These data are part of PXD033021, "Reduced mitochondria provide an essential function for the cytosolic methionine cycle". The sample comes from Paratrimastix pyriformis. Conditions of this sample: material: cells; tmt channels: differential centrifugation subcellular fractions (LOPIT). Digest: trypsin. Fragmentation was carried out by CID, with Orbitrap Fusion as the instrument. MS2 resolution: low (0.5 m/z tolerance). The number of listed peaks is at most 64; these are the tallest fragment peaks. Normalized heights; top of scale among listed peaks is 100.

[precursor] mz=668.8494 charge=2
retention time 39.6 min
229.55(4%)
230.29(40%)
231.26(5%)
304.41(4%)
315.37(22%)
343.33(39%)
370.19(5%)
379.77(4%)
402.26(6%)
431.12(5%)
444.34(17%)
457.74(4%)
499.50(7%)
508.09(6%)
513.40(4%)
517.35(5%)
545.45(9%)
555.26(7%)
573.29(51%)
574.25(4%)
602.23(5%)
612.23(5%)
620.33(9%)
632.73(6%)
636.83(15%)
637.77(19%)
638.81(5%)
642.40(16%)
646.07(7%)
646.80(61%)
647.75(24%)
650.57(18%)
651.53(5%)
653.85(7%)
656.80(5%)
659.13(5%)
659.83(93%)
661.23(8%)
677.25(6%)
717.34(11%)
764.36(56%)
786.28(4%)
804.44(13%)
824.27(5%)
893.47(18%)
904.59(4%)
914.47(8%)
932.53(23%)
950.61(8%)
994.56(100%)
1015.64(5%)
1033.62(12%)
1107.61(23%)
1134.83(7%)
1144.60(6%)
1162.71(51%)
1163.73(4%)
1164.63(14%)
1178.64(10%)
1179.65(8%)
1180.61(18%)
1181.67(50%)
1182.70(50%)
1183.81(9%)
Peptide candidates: {"[TMT6plex]-ITESGSQTER": "high, 99%"}
Elemental formula: C51[13C]4H94N15[15N]O22 | Calculated mass: 1335.6833 Da | Cleavages seen: 8 of 9 | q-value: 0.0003 | Protein match: S-adenosyl-L-methionine-dependent methyltransferases superfamily protein (PAPYR_4433, A0ABQ8UN05) | Protein positions: 89-98 | Protein's organism: Paratrimastix pyriformis | Precursor neutral mass: 1335.684 Da
Peak identities:
m/z 315.37: a1
m/z 343.33: b1
m/z 444.34: b2
m/z 545.45: a3
m/z 573.29: b3
m/z 574.25: b3 isotope
m/z 620.33: y5
m/z 642.40: b4-H2O
m/z 659.83: parent-H2O²⁺
m/z 717.34: b5
m/z 764.36: y7
m/z 804.44: b6
m/z 893.47: y8
m/z 904.59: a7
m/z 914.47: b7-H2O
m/z 932.53: b7
m/z 994.56: y9
m/z 1015.64: b8-H2O
m/z 1033.62: b8
m/z 1144.60: b9-H2O
m/z 1162.71: b9
m/z 1163.73: b9 isotope